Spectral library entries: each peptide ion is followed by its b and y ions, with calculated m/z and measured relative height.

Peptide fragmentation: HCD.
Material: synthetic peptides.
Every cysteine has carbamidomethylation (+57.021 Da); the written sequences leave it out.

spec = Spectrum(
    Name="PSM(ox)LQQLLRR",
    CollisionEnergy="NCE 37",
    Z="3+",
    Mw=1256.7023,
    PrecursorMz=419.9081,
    peaks=[(175.12, 100, "y1"), (185.09, 15, "b2"), (331.22, 4, "y2"), (332.13, 7, "b3"), (343.23, 11, "y5^2"), (407.26, 26, "y6^2"), (444.30, 7, "y3"), (463.80, 56, "y7^2"), (537.32, 4, "y8^2"), (557.39, 11, "y4"), (580.83, 11, "y9^2"), (685.45, 11, "y5"), (813.51, 7, "y6")]
)

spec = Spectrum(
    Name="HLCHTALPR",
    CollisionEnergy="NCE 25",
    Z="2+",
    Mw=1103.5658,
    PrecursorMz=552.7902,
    peaks=[(175.12, 6, "y1"), (251.15, 80, "b2"), (272.17, 15, "y2"), (385.26, 5, "y3"), (411.18, 10, "b3"), (427.72, 6, "y7^2"), (456.29, 7, "y4"), (484.26, 30, "y8^2"), (548.24, 7, "b4"), (557.34, 15, "y5"), (649.29, 3, "b5"), (694.40, 27, "y6"), (720.32, 3, "b6"), (833.41, 8, "b7"), (854.43, 100, "y7"), (930.46, 3, "b8"), (967.51, 17, "y8")]
)

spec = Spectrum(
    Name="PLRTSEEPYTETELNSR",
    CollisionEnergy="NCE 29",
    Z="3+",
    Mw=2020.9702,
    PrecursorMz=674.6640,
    peaks=[(175.12, 3, "y1"), (211.14, 2, "b2"), (262.15, 6, "y2"), (342.69, 7, "b6^2"), (360.19, 3, "y6^2"), (367.25, 3, "b3"), (376.19, 16, "y3"), (407.21, 20, "b7^2"), (455.74, 87, "b8^2"), (468.29, 2, "b4"), (475.23, 2, "y8^2"), (489.28, 31, "y4"), (537.27, 8, "b9^2"), (555.32, 3, "b5"), (587.79, 10, "b10^2"), (605.29, 16, "y10^2"), (618.32, 28, "y5"), (652.31, 5, "b11^2"), (684.37, 18, "b6"), (702.84, 3, "b12^2"), (719.37, 66, "y6"), (767.36, 2, "b13^2"), (813.41, 100, "b7"), (848.41, 46, "y7"), (906.42, 2, "y15^2"), (910.46, 2, "b8"), (949.46, 63, "y8"), (962.97, 1, "y16^2"), (1073.53, 22, "b9"), (1112.52, 13, "y9"), (1174.57, 4, "b10"), (1209.57, 7, "y10"), (1303.62, 3, "b11")]
)

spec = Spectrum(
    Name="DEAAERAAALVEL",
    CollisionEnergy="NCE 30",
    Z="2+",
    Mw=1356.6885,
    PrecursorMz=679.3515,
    peaks=[(132.10, 16, "y1"), (245.08, 14, "b2"), (261.14, 19, "y2"), (316.11, 6, "b3"), (360.21, 8, "y3"), (372.17, 1, "b7^2"), (387.15, 2, "b4"), (407.69, 6, "b8^2"), (443.21, 21, "b9^2"), (473.30, 2, "y4"), (499.75, 14, "b10^2"), (549.28, 2, "b11^2"), (672.29, 4, "b6"), (743.33, 4, "b7"), (814.37, 18, "b8"), (842.51, 2, "y8"), (885.41, 61, "b9"), (998.49, 100, "b10"), (1042.59, 3, "y10"), (1097.56, 66, "b11"), (1113.63, 4, "y11"), (1226.60, 12, "b12")]
)

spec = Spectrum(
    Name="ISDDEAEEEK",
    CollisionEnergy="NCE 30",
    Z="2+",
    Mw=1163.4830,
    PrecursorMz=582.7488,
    peaks=[(147.11, 4, "y1"), (201.12, 25, "b2"), (276.16, 6, "y2"), (316.15, 2, "b3"), (405.20, 7, "y3"), (526.21, 2, "y9^2"), (534.24, 7, "y4"), (605.28, 14, "y5"), (734.32, 11, "y6"), (849.35, 17, "y7"), (964.37, 60, "y8"), (1051.41, 100, "y9")]
)